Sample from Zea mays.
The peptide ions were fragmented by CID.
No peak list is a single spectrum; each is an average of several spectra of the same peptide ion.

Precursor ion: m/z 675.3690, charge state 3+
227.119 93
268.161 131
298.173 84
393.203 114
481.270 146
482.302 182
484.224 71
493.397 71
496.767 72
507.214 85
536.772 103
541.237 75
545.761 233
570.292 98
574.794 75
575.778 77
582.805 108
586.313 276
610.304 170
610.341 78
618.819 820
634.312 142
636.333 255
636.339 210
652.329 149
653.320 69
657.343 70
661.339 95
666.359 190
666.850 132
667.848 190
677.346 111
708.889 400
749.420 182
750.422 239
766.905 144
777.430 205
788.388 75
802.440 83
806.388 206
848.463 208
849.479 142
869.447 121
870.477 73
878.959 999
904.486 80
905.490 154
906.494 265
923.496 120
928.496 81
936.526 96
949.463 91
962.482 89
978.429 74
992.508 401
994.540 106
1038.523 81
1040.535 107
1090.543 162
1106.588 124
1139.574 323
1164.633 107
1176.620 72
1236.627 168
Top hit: PAVPGADPTILSGASAHPLPR
Probability correct: 0.90
Lower-ranked matches: none found
Modified residues: none
Calculated monoisotopic mass: 2023.0851 Da
Order taken from the database: P1-A2, P4-D7, P8-T9, S15-H17, P18-R21
Fragment matches: {"268.161": "b3", "482.302": "y4", "496.767": "y10^2", "586.313": "y18^3", "708.889": "y14^2", "777.430": "y7", "788.388": "b9-H2O", "806.388": "b9", "848.463": "y8", "849.479": "y8 M+1", "878.959": "y18^2", "905.490": "y9", "928.496": "y19^2", "992.508": "y10", "1176.620": "b13"}